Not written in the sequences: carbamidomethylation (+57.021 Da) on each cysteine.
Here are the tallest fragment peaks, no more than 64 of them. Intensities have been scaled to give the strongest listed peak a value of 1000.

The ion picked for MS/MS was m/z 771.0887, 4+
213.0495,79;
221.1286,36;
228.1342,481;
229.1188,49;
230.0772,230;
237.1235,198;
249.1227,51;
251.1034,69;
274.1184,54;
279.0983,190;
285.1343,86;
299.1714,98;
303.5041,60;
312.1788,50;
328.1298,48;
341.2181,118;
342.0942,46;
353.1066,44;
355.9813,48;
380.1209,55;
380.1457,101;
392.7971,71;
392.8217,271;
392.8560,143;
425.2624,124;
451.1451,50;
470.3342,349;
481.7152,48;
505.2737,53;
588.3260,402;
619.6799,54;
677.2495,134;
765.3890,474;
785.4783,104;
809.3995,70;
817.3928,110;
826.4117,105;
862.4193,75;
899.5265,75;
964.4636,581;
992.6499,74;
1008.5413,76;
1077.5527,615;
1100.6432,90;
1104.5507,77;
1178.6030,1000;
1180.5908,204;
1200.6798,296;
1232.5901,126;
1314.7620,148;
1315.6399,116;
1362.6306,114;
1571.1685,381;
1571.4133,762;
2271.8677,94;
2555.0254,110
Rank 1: DNEGNFTYDLYDGDFHTLFNDYLHR, probable, 90%
Protein match: Acyl-CoA-binding domain-containing protein 6 (A0A5K4FBL1)
Protein's organism: Schistosoma mansoni
Stretches of unproven order: D1-N2, E3-F6, T7-F15, N20-D21, H24-R25
Interpreted peaks:
ion	m/z
y2	312.1788
y3	425.2624
y4	588.3260
y6	817.3928
y7	964.4636
y8	1077.5527
y9	1178.6030
y10	1315.6399
b2	230.0772
b6	677.2495
b2-NH3	213.0495
b3-NH3	342.0942
internal TYD	380.1457
internal YDGD	451.1451

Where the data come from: The sample is from Schistosoma mansoni. Sample conditions: material: esophageal fragment; time: adult, 45 days after mouse infection. The protein sample was treated with trypsin for digestion.